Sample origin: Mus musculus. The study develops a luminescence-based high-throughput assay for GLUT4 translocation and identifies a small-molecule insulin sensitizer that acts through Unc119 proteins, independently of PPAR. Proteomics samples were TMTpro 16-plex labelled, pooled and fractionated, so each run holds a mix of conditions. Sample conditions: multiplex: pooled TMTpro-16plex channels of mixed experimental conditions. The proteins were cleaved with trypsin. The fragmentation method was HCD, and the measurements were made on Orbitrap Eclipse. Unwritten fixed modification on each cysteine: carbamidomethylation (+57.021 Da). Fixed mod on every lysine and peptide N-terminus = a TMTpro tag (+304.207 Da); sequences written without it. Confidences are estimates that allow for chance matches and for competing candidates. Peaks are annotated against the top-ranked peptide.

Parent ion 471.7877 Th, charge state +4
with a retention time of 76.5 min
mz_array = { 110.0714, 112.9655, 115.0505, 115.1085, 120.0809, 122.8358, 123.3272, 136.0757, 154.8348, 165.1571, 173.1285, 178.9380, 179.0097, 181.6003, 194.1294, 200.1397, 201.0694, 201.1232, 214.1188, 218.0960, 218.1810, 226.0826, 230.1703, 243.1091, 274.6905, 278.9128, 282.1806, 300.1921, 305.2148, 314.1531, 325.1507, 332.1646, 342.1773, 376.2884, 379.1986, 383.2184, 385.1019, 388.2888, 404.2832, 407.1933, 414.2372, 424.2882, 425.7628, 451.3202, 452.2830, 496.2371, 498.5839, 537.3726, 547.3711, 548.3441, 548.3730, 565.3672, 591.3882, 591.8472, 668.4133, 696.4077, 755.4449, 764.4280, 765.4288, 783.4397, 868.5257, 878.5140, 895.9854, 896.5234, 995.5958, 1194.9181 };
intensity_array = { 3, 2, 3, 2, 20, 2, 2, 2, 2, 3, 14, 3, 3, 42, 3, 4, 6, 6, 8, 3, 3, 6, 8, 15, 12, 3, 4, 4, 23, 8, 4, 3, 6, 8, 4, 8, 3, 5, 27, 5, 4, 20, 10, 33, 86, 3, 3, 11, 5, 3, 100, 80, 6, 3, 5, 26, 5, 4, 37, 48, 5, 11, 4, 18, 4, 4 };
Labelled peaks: 120.0809 Imm-F; 173.1285 internal SL-CO; 201.1232 internal SL; 214.1188 internal VN; 243.1091 internal NQ; 274.6905 y2^2+; 282.1806 internal SLV-H2O; 300.1921 internal SLV; 305.2148 whole tag; 314.1531 internal LMS-H2O; 332.1646 internal LMS; 342.1773 internal VNQ; 414.2372 internal SLVN; 424.2882 a1; 451.3202 y1; 452.2830 b1; 537.3726 a2; 548.3730 y2; 565.3672 b2; 668.4133 a3; 696.4077 b3; 755.4449 a4; 765.4288 b4-H2O; 783.4397 b4; 868.5257 a5; 878.5140 b5-H2O; 896.5234 b5; 995.5958 b6
Peptide call: FLMSLVNQVPK
Est. probability: 99%
Also possible: n/a
Modifications: only the fixed ones | Elemental formula: C75[13C]14H148N16[15N]4O21S | Calculated mass: 1883.1200 Da | Intensity explained: 74% | Cleavages seen: 8 of 10 | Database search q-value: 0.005 | From protein: Eukaryotic translation initiation factor 3 subunit F (Eif3f, Q9DCH4) | Protein positions: 311-321 | Species: Mus musculus | Order not shown by the fragments: N7-V9